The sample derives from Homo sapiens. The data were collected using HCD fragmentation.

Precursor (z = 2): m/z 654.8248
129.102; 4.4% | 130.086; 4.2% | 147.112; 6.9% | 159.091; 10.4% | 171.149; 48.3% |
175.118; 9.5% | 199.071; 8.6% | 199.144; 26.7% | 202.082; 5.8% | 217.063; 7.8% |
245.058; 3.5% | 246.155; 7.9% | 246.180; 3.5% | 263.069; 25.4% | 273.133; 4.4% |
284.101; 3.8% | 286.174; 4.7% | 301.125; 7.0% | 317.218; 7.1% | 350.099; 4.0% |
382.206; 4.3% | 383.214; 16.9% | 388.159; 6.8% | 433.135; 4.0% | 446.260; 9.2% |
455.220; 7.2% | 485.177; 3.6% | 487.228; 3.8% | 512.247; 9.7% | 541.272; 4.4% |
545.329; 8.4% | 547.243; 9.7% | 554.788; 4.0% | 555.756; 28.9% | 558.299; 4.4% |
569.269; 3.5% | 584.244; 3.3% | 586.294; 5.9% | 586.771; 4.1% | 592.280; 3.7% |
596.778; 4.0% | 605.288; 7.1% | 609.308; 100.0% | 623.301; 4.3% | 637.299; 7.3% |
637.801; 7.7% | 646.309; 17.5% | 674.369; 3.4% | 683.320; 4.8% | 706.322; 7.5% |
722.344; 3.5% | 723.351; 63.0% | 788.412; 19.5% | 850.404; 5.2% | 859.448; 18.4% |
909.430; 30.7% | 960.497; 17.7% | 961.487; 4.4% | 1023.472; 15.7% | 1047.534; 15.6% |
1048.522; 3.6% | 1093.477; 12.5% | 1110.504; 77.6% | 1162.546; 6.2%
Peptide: VVSNWNPEHAR
Estimated confidence: secure
Other candidates: none in contention
Modifications: none
Molecular formula: C57H85N19O17
Calculated mass: 1307.6371 Da
Error: -1.6 ppm
Intensity explained: 67%
Source protein: 4-galactosyl-N-acetylglucosaminide 3-alpha-L-fucosyltransferase 9 (FUT9, Q9Y231)
Protein positions: 192-202
Organism: Homo sapiens
Measured neutral mass: 1307.635 Da
Residues the ladder does not order: P7-E8
Identified fragments: imm W 159.091, a2 171.149, y1 175.118, b2 199.144, internal SN 202.082, y2 246.155, b3 286.174, b4-H2O 382.206, y3 383.214, internal SNW 388.159, y7++ 455.220, internal VSNW 487.228, y9-NH3++ 547.243, y9++ 555.756, a5 558.299, b5-NH3 569.269, b5 586.294, y5-NH3 592.280, y10-NH3++ 596.778, y10++ 605.288, y5 609.308, precursor-NH3++ 646.309, y6-NH3 706.322, y6 723.351, y7 909.430, y8 1023.472, y9-NH3 1093.477, y9 1110.504